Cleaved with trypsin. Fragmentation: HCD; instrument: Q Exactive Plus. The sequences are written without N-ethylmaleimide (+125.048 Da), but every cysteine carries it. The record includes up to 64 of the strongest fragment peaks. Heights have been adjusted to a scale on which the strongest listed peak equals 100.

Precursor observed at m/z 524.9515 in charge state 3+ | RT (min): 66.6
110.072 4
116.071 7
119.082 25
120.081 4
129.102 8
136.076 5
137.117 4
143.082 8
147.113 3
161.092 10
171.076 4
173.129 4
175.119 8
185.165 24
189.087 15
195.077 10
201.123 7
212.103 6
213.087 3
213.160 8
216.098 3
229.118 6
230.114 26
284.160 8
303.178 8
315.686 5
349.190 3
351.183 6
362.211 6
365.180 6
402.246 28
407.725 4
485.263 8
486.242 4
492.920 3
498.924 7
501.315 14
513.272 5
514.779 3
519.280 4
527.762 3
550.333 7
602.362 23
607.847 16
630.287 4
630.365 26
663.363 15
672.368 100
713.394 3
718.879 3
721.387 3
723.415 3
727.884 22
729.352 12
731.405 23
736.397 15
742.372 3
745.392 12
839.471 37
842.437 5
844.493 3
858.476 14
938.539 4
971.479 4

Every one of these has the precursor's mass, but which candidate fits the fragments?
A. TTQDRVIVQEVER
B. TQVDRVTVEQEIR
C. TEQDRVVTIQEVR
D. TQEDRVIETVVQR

D, sequence TQEDRVIETVVQR. Match counts for b and y ions: 4 for A, 5 for B, 8 for C and 18 for D.

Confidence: 0.99
Fragment matches: [(173.129, "internal-TV-28"), (175.119, "y1"), (185.165, "internal-VI-28"), (201.123, "internal-TV"), (212.103, "b2-18"), (213.087, "b2-17"), (213.160, "internal-VI"), (230.114, "b2"), (303.178, "y2"), (365.180, "b6^2"), (402.246, "y3"), (486.242, "b8^2"), (501.315, "y4"), (527.762, "b9-18^2"), (550.333, "y9^2"), (602.362, "y5"), (607.847, "y10^2"), (630.287, "b5"), (663.363, "y11-18^2"), (672.368, "y11^2"), (713.394, "y6-18"), (727.884, "y12-17^2"), (729.352, "b6"), (731.405, "y6"), (736.397, "y12^2"), (842.437, "b7"), (844.493, "y7"), (971.479, "b8")]